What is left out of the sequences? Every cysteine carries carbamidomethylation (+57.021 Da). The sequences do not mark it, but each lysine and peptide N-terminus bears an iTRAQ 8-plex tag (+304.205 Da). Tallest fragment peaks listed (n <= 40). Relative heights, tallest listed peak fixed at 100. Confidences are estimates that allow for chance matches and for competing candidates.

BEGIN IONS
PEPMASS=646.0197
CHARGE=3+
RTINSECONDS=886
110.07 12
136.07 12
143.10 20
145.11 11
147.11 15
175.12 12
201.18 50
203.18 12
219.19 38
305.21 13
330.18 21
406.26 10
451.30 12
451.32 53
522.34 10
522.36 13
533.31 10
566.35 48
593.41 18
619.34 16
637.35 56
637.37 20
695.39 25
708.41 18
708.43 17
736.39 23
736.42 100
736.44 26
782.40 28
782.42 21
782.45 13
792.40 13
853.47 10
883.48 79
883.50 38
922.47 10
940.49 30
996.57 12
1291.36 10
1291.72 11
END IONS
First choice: TSSGVFISASEDK
Chance of being right: 99%
Next best: none close
PTMs: only the fixed ones
Calculated mass: 1935.0410 Da
Precursor mass error: -1.9 ppm
Intensity explained: 47%
Backbone bonds with an ion: 9 of 12
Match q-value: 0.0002
Species: Arachis hypogaea
Precursor neutral mass: 1935.037 Da
Marked peaks: [(451.32, "y1"), (566.35, "y2"), (695.39, "y3"), (782.42, "y4"), (940.49, "y6"), (406.26, "b1"), (637.35, "b4"), (736.42, "b5"), (883.48, "b6"), (996.57, "b7"), (619.34, "b4-H2O")]

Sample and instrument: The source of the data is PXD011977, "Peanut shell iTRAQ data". Sample species: Arachis hypogaea. Sample conditions: run type: fraction series; material: shell; extract: high-pH reversed-phase peptide fraction; itraq channels: mixed treatment conditions. The protein sample was treated with trypsin for digestion. The instrument was TripleTOF 5600.